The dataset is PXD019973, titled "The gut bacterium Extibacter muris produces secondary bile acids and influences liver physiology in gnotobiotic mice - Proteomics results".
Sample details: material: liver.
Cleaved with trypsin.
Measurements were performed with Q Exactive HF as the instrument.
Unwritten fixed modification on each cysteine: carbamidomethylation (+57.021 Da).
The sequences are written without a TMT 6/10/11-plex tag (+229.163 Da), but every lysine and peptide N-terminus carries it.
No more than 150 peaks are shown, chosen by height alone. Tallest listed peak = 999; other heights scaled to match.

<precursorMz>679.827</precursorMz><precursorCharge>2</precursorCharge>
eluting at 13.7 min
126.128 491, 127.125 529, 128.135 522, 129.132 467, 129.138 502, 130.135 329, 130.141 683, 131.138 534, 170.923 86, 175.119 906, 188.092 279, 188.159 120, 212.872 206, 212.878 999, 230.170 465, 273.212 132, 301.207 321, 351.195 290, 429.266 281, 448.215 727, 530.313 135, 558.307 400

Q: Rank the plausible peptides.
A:
1. AQEHTDTGDR (very high)

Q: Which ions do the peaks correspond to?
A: y(1) +R (175.119); y(4) +TGD (448.215); b(1) +A (301.207); b(2) +Q (429.266); b(3) +E (558.307); a(1) (273.212); a(3) (530.313); tag ion (230.170); tag reporter (126.128); tag reporter (127.125); tag reporter (128.135); tag reporter (129.132); tag reporter (129.138); tag reporter (130.135); tag reporter (130.141); tag reporter (131.138)

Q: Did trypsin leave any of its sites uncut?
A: None were missed.